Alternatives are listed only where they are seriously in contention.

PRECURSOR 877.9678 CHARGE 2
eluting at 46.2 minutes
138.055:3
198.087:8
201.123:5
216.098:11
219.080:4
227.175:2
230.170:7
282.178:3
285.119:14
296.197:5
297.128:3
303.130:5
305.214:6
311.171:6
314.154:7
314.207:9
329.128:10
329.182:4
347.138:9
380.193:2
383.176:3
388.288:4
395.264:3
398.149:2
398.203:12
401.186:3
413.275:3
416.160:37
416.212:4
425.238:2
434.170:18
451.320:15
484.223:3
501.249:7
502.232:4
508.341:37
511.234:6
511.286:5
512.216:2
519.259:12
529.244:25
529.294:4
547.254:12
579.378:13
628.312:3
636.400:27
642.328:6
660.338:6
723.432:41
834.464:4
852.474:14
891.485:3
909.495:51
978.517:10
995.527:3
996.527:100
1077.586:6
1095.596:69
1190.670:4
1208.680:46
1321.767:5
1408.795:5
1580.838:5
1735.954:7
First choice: MSQSIIVSGESGAGK(+304.21) - 99%
Elemental formula: C67[13C]7H128N18[15N]2O26S
Share of listed intensity explained: 86%
Cleavages seen: 13 of 14
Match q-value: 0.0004
Precursor neutral mass: 1753.921 Da
Order not shown by the fragments: M1-S2
Labelled peaks: 198.09 int(SQ-H2O), 201.12 int(SI), 216.10 int(SQ), 219.08 b(2)+, 227.18 int(II), 285.12 int(SQS-H2O), 296.20 int(SII-H2O), 303.13 int(SQS), 305.21 cleaved tag, 311.17 int(QSI-H2O), 314.21 int(SII), 329.13 b(3)-H2O+, 329.18 int(QSI), 347.14 b(3)+, 413.28 int(SIIV), 416.16 b(4)-H2O+, 416.21 int(SQSI), 434.17 b(4)+, 451.32 y(1)+, 508.34 y(2)+, 519.26 a(5)+, 529.24 b(5)-H2O+, 547.25 b(5)+, 579.38 y(3)+, 636.40 y(4)+, 642.33 b(6)-H2O+, 660.34 b(6)+, 723.43 y(5)+, 834.46 y(6)-H2O+, 852.47 y(6)+, 891.49 y(7)-H2O+, 909.50 y(7)+, 978.52 y(8)-H2O+, 996.53 y(8)+, 1077.59 y(9)-H2O+, 1095.60 y(9)+, 1190.67 y(10)-H2O+, 1208.68 y(10)+, 1321.77 y(11)+, 1408.80 y(12)+

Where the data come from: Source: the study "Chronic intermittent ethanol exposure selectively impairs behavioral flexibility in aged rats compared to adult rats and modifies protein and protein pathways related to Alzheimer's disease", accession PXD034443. The material is from Rattus norvegicus. Sample conditions: material: hippocampus; time: young adult (8 weeks old at start); tmt mix: ethanol gavage and water gavage rats; fraction: 18. Peptides were generated by digestion with trypsin. Run on Q Exactive HF.